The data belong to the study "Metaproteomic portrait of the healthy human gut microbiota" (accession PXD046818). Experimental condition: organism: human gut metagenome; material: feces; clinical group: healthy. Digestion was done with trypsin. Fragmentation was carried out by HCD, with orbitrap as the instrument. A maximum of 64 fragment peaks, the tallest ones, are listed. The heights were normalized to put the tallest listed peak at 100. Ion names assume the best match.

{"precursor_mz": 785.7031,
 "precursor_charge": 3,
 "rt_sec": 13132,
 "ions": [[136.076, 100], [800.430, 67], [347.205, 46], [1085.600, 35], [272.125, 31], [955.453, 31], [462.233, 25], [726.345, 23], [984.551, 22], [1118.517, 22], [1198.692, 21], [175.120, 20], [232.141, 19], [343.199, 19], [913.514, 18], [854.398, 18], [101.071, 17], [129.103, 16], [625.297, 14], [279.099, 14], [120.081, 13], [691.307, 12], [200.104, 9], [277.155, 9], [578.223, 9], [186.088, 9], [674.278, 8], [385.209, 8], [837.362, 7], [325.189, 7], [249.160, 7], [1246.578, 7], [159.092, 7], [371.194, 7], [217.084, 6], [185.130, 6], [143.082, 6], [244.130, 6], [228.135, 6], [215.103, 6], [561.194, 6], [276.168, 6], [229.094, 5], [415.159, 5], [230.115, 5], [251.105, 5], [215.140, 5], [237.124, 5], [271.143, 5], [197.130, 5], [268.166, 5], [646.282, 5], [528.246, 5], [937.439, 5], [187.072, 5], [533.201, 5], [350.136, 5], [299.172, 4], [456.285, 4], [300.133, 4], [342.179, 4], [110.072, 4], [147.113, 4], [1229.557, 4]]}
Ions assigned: 101.071 -> imm(Q), 136.076 -> imm(Y), 175.120 -> y1+, 251.105 -> a2+, 272.125 -> int. AAE, 276.168 -> y2+, 279.099 -> b2+, 300.133 -> int. ANN, 342.179 -> int. NNI, 347.205 -> y3+, 350.136 -> b3+, 385.209 -> int. LAAE, 415.159 -> int. DANN, 561.194 -> b5-NH3+, 578.223 -> b5+, 674.278 -> b6-NH3+, 691.307 -> b6+, 937.439 -> y8-NH3+, 1229.557 -> y10-NH3+, 1246.578 -> y10+
Best match: YDANNIYLAAEYTQTYNATR 90%
PTMs: none | Formula: C104H151N27O36 | Calculated mass: 2354.0815 Da | Explained intensity: 37% | Neutral mass: 2354.087 Da